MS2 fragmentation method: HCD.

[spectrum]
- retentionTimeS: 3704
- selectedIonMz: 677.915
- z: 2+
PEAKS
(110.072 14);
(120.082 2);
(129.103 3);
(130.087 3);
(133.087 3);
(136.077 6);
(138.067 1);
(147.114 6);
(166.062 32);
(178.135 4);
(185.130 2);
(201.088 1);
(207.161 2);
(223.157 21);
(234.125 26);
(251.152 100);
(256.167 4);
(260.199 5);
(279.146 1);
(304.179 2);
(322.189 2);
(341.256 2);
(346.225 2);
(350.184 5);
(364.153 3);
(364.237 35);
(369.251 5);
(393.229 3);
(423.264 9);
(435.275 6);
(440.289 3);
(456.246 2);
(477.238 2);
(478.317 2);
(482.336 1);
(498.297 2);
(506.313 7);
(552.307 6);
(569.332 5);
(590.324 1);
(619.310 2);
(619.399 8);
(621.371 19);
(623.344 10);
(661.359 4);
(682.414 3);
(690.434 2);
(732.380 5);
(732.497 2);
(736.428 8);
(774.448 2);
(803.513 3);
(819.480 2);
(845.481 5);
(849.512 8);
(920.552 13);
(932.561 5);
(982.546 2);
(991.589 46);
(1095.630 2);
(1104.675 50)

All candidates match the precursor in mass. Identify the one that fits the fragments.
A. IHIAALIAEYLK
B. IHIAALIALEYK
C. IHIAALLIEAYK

A (IHIAALIAEYLK). Matched b and y ions stand at 19 for A, 15 for B and 13 for C.

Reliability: near certain, 99%
Matched peaks: 147.114 -> y1+, 260.199 -> y2+, 423.264 -> y3+, 552.307 -> y4+, 623.344 -> y5+, 736.428 -> y6+, 849.512 -> y7+, 920.552 -> y8+, 991.589 -> y9+, 1104.675 -> y10+, 621.371 -> y11++, 251.152 -> b2+, 364.237 -> b3+, 435.275 -> b4+, 506.313 -> b5+, 619.399 -> b6+, 803.513 -> b8+, 932.561 -> b9+, 1095.630 -> b10+, 129.103 -> y1-H2O+, 130.087 -> y1-NH3+, 346.225 -> b3-H2O+, 223.157 -> a2+, 478.317 -> a5+, 185.130 -> internal-IA, 201.088 -> internal-AE, 256.167 -> internal-IAA, 322.189 -> internal-HIA, 364.153 -> internal-AEY, 369.251 -> internal-IAAL, 393.229 -> internal-HIAA, 477.238 -> internal-IAEY, 110.072 -> imm. H, 136.077 -> imm. Y